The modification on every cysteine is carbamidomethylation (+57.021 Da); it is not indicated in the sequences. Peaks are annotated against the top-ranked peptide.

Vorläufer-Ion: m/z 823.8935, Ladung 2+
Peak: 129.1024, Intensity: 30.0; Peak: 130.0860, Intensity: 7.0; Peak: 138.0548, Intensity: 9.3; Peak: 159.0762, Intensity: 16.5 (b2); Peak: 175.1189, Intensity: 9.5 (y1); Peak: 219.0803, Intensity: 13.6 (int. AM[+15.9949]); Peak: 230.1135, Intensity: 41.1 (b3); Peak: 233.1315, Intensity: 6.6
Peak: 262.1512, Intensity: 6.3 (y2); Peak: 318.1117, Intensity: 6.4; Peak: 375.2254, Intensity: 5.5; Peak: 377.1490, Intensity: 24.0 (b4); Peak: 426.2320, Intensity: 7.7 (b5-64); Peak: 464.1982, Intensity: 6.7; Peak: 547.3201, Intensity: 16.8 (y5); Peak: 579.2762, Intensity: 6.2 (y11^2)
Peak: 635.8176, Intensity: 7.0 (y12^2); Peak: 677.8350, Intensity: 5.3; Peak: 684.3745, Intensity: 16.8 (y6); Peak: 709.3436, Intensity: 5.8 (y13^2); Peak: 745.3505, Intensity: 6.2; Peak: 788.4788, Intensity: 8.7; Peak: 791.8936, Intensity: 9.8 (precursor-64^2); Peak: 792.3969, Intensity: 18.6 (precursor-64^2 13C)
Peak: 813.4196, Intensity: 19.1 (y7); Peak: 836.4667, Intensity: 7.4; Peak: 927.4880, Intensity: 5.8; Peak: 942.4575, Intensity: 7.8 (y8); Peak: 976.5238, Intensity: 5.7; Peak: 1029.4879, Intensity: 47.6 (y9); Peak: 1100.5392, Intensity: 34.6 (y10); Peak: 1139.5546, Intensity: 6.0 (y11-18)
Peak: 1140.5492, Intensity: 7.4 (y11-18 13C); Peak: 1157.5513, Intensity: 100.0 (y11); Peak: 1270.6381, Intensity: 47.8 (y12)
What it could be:
#1 SAAM[+15.9949]LGASEEHTALSR (confidence 0.99)
Chemical formula: C66H111N21O26S
Theoretical neutral mass: 1645.7730 Da
Bonds covered: 12 of 15
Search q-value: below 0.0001

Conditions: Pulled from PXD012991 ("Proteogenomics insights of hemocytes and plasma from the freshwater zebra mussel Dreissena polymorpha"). The sample was sourced from Dreissena polymorpha. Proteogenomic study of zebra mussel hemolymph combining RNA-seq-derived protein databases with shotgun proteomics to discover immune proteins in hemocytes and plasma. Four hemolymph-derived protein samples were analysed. Protease: trypsin. Instrument | Q Exactive.